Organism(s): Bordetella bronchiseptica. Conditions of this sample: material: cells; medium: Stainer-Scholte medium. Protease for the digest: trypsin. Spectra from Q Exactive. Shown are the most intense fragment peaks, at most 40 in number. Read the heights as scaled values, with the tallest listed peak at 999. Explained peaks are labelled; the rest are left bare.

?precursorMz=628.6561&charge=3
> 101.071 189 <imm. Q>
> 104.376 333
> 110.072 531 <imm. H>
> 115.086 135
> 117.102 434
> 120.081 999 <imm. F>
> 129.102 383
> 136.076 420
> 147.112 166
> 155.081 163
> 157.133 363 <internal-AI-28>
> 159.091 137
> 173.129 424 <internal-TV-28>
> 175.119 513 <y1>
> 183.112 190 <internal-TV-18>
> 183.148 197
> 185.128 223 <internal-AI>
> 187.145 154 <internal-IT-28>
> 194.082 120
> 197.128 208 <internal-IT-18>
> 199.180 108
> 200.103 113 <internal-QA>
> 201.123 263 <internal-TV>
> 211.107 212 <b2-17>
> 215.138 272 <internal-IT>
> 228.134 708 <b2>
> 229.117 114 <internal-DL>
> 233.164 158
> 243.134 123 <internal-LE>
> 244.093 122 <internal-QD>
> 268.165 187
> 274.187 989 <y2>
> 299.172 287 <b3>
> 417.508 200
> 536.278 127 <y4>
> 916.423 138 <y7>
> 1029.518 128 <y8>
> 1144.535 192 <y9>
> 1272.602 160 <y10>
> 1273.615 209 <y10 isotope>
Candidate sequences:
1. VQAITVQDLENHFDVR | 0.99
Modified residues: none; Share of listed intensity explained: 72%; Bonds covered: 9 of 15; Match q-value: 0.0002; From protein: FCD domain protein (L490_0221, A0ABR4RLL0); Residues: 72-87; Residues the ladder does not order: V1-Q2, I4-V6, E10-H12, F13-D14